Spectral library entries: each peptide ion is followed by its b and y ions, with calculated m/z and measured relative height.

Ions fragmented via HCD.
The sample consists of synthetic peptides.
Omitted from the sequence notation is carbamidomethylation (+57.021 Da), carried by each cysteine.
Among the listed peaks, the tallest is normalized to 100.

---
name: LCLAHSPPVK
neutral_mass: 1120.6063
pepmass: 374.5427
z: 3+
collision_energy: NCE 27
mz: [147.113,220.647,246.181,264.163,274.122,298.155,332.692,341.671,343.234,368.211,387.206,390.197,424.753,438.723,440.287,458.243,488.258,504.768,527.319,595.302,664.378,682.334,735.415,779.387,848.499]
intensity: [57,7,9,2,49,17,41,7,25,26,8,8,32,1,86,4,3,100,49,3,23,5,35,1,2]
assignment: ["y1","y4^2","y2","y5^2","b2","b5^2","y6^2","b6^2","y3","y7^2","b3","b7^2","y8^2","b8^2","y4","b4","b9^2","y9^2","y5","b5","y6","b6","y7","b7","y8"]

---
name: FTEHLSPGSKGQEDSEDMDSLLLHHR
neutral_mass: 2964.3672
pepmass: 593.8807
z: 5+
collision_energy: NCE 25
mz: [175.119,249.123,312.178,314.658,338.206,358.174,374.534,394.748,406.701,435.211,438.264,449.237,484.902,495.778,505.235,515.225,534.246,561.298,562.321,618.811,628.309,635.315,675.405,683.333,699.836,715.341,718.668,726.849,751.018,757.350,780.029,784.362,800.866,922.900,941.423]
intensity: [19,10,15,6,10,51,5,4,6,4,24,25,6,58,20,17,10,46,35,100,20,11,16,32,11,36,18,26,92,37,19,11,15,20,8]
assignment: ["y1","b2","y2","b5^2","y5^2","b6^2","y9^3","y6^2","b7^2","b8^2","y7^2","y3","y12^3","y8^2","b14^3","b4","b15^3","y9^2","y4","y10^2","b5","b12^2","y5","y11^2","b13^2","b6","y19^3","y12^2","y20^3","b14^2","y21^3","y13^2","b15^2","b17^2","y16^2"]

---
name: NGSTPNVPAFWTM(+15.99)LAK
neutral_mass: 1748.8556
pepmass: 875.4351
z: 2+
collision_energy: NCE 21
mz: [147.113,172.072,218.150,259.104,360.151,571.247,579.317,670.315,695.863,746.387,765.396,789.903,818.414,838.405,912.465,985.474,1080.555,1179.623,1390.719]
intensity: [3,2,2,3,15,3,8,37,66,21,7,2,3,4,3,4,100,6,42]
assignment: ["y1","b2","y2","b3","b4","b6","y5","b7","y12^2","y13^2","y6","y14^2","y15^2","b9","y7","b10","y9","y10","y12"]

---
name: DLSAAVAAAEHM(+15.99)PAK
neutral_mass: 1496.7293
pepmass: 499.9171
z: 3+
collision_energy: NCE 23
mz: [147.113,229.118,300.152,315.203,316.150,387.187,435.711,458.225,462.238,471.229,520.763,556.282,557.293,591.800,599.297,635.316,691.858,728.340,799.377,870.414,941.451]
intensity: [3,17,1,2,4,1,2,1,2,6,10,17,2,19,1,100,1,2,2,3,4]
assignment: ["y1","b2","y5^2","y3","b3","b4","y8^2","b5","y4","y9^2","y10^2","y11^2","b6","y12^2","y5","y13^2","y14^2","y6","y7","y8","y9"]

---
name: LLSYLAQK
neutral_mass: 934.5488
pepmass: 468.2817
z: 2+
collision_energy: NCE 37
mz: [147.113,227.175,275.171,311.682,314.207,346.208,459.293,477.271,622.356,709.388,822.472]
intensity: [37,45,58,1,5,100,60,5,23,89,18]
assignment: ["y1","b2","y2","y5^2","b3","y3","y4","b4","y5","y6","y7"]

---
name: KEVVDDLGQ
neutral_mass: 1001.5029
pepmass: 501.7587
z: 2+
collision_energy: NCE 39
mz: [147.076,204.098,258.145,317.182,357.213,456.282,571.309,686.336,799.420,856.441]
intensity: [100,67,16,4,24,16,19,54,6,4]
assignment: ["y1","y2","b2","y3","b3","b4","b5","b6","b7","b8"]

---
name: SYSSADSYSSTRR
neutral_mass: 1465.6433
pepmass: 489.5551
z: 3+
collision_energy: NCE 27
mz: [175.119,251.103,338.135,385.201,428.717,486.231,521.749,565.265,608.781,690.313]
intensity: [1,7,1,1,7,3,6,14,100,3]
assignment: ["y1","b2","b3","y6^2","y7^2","y8^2","y9^2","y10^2","y11^2","y12^2"]

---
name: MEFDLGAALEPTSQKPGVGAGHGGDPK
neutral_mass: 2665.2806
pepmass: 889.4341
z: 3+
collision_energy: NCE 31
mz: [147.113,244.166,261.090,408.159,473.235,523.186,610.294,667.316,693.291,696.355,738.353,764.328,795.405,835.365,859.926,894.443,916.469,951.987,987.506,1016.016,1048.517,1072.558,1130.072,1176.612,1203.606,1391.703,1589.803]
intensity: [9,100,85,13,12,34,3,7,3,3,12,4,71,4,4,27,14,16,4,32,73,8,3,10,4,3,17]
assignment: ["y1","y2","b2","b3","y5","b4","y6","y7","b6","y15^2","y8","b7","y17^2","b8","y18^2","y10","y19^2","y20^2","y21^2","y22^2","y12","y23^2","y24^2","y13","y25^2","y15","y17"]

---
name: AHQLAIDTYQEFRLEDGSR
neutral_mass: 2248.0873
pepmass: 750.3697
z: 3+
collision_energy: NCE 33
mz: [175.119,209.103,319.172,337.162,434.199,450.246,490.251,521.283,563.242,618.802,634.367,676.326,700.334,750.857,808.371,864.913,900.432,956.974,979.496,1013.505,1021.003]
intensity: [10,100,50,48,8,9,6,8,1,1,1,3,4,66,21,22,55,67,1,15,71]
assignment: ["y1","b2","y3","b3","y4","b4","y8^2","b5","y5","y10^2","b6","y6","y11^2","y12^2","y13^2","y14^2","y15^2","y16^2","y8","b9","y17^2"]

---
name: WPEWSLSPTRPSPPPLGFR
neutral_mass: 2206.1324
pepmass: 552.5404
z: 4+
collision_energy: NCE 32
mz: [175.119,284.139,295.176,343.703,379.209,392.229,413.182,470.261,492.293,589.346,612.846,620.809,661.372,674.358,686.293,686.398,704.888,712.852,761.378,799.377,804.946,886.409,897.986,967.536]
intensity: [6,1,8,21,22,2,11,1,22,100,1,2,23,2,15,36,11,4,7,17,2,4,3,1]
assignment: ["y1","b2","y5^2","y6^2","y3","y7^2","b3","y13^3","y4","y5","y11^2","b10^2","y12^2","y18^3","b5","y6","y13^2","b12^2","b13^2","b6","y15^2","b7","y16^2","y9"]